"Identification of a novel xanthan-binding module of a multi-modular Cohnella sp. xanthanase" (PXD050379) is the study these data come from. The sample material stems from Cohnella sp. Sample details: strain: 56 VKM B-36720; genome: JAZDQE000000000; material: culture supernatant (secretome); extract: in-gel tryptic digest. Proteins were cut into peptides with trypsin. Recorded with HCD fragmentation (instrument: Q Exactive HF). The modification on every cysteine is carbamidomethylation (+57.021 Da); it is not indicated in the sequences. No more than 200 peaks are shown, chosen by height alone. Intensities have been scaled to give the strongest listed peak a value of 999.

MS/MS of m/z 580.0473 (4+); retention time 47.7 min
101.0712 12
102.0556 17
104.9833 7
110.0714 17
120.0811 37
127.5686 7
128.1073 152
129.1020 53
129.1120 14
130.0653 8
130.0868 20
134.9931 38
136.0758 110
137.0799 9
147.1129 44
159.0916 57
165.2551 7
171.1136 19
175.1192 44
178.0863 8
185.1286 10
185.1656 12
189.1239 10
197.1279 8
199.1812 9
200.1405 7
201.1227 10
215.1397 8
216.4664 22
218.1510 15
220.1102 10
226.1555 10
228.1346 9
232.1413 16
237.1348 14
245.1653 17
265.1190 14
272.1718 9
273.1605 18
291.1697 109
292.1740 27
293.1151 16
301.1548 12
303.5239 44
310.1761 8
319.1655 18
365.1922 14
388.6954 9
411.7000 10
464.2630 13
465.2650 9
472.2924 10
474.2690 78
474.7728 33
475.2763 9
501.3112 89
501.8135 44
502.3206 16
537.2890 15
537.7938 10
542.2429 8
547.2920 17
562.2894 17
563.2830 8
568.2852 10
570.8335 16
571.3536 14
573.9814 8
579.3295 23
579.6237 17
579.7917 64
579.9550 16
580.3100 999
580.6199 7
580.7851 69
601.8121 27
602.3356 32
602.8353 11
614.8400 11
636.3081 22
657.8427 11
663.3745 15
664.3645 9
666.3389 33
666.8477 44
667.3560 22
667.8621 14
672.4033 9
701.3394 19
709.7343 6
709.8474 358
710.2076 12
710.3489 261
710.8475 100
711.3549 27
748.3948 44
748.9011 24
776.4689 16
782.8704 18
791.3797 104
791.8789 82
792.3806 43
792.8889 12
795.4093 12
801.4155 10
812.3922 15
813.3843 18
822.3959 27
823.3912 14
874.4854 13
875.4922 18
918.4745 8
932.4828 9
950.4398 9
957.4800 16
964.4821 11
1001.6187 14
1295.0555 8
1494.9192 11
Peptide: VHQVDGWYESDPKLQAFVAK
P(correct): 0.99
Could also be: n/a
Mods: none
Molecular formula: C107H157N27O31
Monoisotopic mass: 2316.1539 Da
Error: +2.7 ppm
Share of listed intensity explained: 18%
Bond coverage: 11 of 19
Protein match: Ubiquinol-cytochrome c reductase iron-sulfur subunit (KB449_11080, A0ABT6TFA3)
Neutral mass: 2316.160 Da
Assignments: 101.0712 = immonium Q, 102.0556 = immonium E, 110.0714 = immonium H, 120.0811 = immonium F, 129.1020 = y1-18, 130.0868 = y1-17, 136.0758 = immonium Y, 137.0799 = immonium Y M+1, 147.1129 = y1, 159.0916 = immonium W, 200.1405 = y2-18, 201.1227 = y2-17, 218.1510 = y2, 237.1348 = b2, 365.1922 = b3, 411.7000 = b7^2, 464.2630 = b4, 501.3112 = y9^2, 501.8135 = y9^2 M+1, 602.3356 = y11^2, 602.8353 = y11^2 M+1, 636.3081 = b6, 663.3745 = y6, 748.3948 = y13^2, 748.9011 = y13^2 M+1, 776.4689 = y7, 822.3959 = b7, 1001.6187 = y9